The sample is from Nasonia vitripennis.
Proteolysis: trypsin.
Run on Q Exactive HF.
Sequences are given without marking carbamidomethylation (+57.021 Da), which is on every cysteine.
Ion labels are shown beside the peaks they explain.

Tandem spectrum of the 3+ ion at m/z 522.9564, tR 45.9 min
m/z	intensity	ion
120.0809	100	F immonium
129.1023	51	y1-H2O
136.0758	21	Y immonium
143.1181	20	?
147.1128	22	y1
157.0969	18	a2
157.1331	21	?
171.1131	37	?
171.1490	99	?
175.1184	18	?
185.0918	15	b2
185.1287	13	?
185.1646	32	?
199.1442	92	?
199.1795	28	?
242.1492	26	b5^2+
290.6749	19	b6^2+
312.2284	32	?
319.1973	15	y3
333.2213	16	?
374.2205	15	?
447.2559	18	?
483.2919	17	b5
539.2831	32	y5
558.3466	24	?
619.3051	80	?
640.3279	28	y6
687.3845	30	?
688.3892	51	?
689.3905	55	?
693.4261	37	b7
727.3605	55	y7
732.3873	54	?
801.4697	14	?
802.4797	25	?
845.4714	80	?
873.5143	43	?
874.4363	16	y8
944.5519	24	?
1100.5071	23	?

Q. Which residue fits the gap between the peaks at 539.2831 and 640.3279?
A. The peaks are 101.0448 apart, matching threonine (T) with residue mass 101.0477.

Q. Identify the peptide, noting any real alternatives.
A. SPVKAPLFSTGYTAK
P(correct): 99%
Other possibilities: none

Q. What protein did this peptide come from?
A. Uncharacterized protein (100119862, A0A7M7GAV4), residues 21 to 35.

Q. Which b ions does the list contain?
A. b2, b5, b6 and b7.

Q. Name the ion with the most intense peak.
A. m/z 120.0809 is labelled F immonium, which refers to the immonium ion of phenylalanine.